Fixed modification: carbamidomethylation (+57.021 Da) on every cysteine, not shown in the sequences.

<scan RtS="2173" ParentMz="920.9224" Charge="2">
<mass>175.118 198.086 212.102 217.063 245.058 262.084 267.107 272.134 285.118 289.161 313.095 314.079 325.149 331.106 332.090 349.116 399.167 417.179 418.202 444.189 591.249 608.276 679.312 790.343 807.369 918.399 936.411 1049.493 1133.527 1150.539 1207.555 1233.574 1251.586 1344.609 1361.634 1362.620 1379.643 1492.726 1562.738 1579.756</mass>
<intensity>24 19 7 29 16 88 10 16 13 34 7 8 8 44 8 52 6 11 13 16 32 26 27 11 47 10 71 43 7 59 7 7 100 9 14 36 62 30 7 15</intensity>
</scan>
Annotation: y1 (175.118) | b2-CH4SO (198.086) | b2-NH3 (245.058) | b2 (262.084) | y2-NH3 (272.134) | b3-CH4SO (285.118) | y2 (289.161) | b3-H2O (331.106) | b3-NH3 (332.090) | b3 (349.116) | y3 (418.202) | b4-H2O (444.189) | y4-NH3 (591.249) | y4 (608.276) | y5 (679.312) | y6-NH3 (790.343) | y6 (807.369) | y7-H2O (918.399) | y7 (936.411) | y8 (1049.493) | y9 (1150.539) | b11 (1233.574) | y10 (1251.586) | y11-H2O (1361.634) | y11-NH3 (1362.620) | y11 (1379.643) | y12 (1492.726) | y13-NH3 (1562.738) | y13 (1579.756)
Candidate peptides: {"M(+15.99)NSLQTTIEQAW(+3.99)ENR": 0.90}
Modifications: oxidation on M1 and oxidation to kynurenine on W12; Cleavages seen: 13 of 14; Protein's organism: Flavobacterium johnsoniae

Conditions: Organism(s): Flavobacterium johnsoniae UW101. Experimental condition: strain: UW101; material: soluble fraction; extract: SDS-PAGE gel bands, trypsin digest. Protease: trypsin. The instrument in this experiment was Orbitrap Fusion Lumos.